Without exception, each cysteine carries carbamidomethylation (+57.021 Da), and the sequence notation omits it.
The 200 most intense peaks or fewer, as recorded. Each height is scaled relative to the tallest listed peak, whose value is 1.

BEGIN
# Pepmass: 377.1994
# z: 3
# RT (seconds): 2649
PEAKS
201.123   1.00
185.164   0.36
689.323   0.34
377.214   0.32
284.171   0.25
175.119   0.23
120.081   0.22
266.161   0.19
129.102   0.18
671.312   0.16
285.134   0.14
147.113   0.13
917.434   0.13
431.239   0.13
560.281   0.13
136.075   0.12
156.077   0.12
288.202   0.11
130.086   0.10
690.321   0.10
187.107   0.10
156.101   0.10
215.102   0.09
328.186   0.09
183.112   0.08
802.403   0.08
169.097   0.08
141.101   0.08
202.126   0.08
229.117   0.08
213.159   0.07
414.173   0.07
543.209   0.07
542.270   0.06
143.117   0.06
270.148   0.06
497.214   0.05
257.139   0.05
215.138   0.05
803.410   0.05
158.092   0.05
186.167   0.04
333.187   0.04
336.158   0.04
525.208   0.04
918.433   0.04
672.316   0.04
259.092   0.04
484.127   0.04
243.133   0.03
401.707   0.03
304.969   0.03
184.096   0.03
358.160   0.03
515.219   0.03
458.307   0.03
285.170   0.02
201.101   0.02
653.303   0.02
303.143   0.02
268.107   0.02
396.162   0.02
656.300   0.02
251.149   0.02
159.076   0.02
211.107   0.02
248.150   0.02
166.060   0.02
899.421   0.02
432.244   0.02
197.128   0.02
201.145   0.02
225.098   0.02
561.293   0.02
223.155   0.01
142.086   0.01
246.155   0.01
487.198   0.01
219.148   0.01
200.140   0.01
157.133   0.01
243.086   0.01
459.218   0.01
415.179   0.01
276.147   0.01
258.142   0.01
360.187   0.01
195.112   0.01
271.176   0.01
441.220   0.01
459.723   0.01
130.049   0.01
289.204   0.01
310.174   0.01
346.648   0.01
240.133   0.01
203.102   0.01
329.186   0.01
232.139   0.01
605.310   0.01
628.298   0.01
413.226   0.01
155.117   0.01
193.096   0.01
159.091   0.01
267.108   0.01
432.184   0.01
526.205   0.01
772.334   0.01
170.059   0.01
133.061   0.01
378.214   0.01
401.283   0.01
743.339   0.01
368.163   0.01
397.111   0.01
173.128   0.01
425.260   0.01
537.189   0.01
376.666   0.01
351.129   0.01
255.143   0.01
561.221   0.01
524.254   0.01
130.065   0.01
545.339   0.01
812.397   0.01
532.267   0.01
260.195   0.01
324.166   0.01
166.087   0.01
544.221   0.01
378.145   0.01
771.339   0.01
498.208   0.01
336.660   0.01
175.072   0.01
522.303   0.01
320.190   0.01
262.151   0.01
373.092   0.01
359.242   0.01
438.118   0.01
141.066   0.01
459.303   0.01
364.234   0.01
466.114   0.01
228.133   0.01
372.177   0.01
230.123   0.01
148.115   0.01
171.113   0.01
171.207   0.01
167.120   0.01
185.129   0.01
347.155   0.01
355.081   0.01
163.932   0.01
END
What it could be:
* LVDIEEFHK	99%
Calculated monoisotopic mass: 1128.5815 Da | Mass error: -4.6 ppm | Explained intensity: 42% | Protein's organism: Mus musculus | Observed mass: 1128.576 Da
Peak labels: 185.164: a(2) | 689.323: y(5) | 284.171: y(2) | 120.081: immonium F | 266.161: y(2)-H2O | 129.102: y(1)-H2O | 671.312: y(5)-H2O | 147.113: y(1) | 917.434: y(7) | 431.239: y(3) | 560.281: y(4) | 130.086: y(1)-NH3 | 690.321: y(5) isotope | 328.186: b(3) | 802.403: y(6) | 213.159: b(2) | 414.173: internal EFH | 542.270: y(4)-H2O | 803.410: y(6) isotope | 186.167: a(2) isotope | 336.158: y(5)-H2O++ | 918.433: y(7) isotope | 672.316: y(5)-H2O isotope | 401.707: y(6)++ | 358.160: internal DIE | 899.421: y(7)-H2O | 432.244: y(3) isotope | 459.218: y(7)++ | 415.179: internal EFH isotope | 459.723: y(7)++ isotope | 310.174: b(3)-H2O | 329.186: b(3) isotope | 413.226: y(3)-H2O | 336.660: y(5)-H2O++ isotope | 372.177: internal IEE | 148.115: y(1) isotope

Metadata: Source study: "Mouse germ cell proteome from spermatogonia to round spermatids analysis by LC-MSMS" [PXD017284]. Material from Mus musculus was analysed. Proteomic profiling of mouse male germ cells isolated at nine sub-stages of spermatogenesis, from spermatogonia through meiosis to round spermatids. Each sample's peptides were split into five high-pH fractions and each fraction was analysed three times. Peptides were generated by digestion with trypsin. Instrument and fragmentation method: Q Exactive HF, HCD.